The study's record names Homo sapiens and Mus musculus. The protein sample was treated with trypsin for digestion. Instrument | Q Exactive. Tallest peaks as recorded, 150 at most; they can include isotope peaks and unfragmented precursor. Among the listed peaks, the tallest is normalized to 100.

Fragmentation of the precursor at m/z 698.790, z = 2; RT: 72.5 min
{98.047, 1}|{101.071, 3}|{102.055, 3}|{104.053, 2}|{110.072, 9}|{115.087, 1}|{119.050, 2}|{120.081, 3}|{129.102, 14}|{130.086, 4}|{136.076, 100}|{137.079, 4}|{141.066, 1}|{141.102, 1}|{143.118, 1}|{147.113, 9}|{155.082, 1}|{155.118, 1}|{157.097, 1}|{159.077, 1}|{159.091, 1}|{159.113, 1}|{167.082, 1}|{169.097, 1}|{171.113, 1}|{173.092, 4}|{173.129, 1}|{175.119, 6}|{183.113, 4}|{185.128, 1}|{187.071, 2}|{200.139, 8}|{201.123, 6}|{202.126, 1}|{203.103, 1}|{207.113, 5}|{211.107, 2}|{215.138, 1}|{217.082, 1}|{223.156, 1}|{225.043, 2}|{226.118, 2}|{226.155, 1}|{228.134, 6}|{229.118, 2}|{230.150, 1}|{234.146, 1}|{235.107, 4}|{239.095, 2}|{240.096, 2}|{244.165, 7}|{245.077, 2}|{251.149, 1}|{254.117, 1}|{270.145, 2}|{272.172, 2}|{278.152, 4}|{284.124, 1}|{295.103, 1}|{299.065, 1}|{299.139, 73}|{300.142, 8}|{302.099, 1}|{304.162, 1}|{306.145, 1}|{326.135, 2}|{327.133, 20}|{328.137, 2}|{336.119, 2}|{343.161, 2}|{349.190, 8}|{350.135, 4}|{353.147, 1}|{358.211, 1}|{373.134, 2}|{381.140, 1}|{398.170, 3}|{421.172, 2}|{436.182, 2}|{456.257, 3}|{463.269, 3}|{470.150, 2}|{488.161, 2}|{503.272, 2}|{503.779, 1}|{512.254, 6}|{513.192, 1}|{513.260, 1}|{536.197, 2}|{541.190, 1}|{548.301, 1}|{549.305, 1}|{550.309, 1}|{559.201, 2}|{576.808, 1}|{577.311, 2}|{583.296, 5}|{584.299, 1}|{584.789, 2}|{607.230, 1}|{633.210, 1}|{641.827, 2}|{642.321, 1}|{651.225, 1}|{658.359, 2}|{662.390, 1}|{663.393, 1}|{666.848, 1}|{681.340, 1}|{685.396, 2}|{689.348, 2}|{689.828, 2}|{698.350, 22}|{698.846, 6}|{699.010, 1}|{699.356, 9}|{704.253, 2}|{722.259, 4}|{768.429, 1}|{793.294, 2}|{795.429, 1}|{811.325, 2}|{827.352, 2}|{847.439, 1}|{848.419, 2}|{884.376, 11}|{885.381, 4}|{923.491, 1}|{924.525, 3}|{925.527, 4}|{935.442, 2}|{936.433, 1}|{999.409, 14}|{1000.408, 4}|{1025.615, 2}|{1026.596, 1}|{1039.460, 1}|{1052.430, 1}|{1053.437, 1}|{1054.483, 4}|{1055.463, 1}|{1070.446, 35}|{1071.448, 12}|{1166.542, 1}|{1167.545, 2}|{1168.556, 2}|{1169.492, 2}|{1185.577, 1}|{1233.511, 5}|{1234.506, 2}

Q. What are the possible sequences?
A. {"YYADGEDAYAMK": "99%"}

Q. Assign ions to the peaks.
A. imm. E = 102.055, imm. M = 104.053, y_1-H2O = 129.102, y_1-NH3 = 130.086, imm. Y = 136.076, imm. Y 13C = 137.079, y_1 = 147.113, int. AD-CO = 159.077, int. AD = 187.071, int. YA-CO = 207.113, int. ED-CO = 217.082, int. YA = 235.107, int. ED = 245.077, y_2 = 278.152, a_2 = 299.139, a_2 13C = 300.142, int. DGE = 302.099, int. AYA = 306.145, b_2 = 327.133, b_2 13C = 328.137, y_3 = 349.190, int. YAD = 350.135, int. ADGE = 373.134, b_3 = 398.170, int. DAYA = 421.172, y_4 = 512.254, b_4 = 513.192, y_4 13C = 513.260, y_5 = 583.296, y_5 13C = 584.299, y_7 = 827.352, y_8 = 884.376, y_8 13C = 885.381, y_9 = 999.409, y_9 13C = 1000.408, y_10-H2O = 1052.430, y_10-H2O 13C = 1053.437, y_10 = 1070.446, y_10 13C = 1071.448, y_11 = 1233.511, y_11 13C = 1234.506

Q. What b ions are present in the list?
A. b2, b3 and b4.

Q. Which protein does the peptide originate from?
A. N-alpha-acetyltransferase 10 (NAA10, P41227, Homo sapiens), residues 137 to 148 (not unique: other genes encoding it, 4).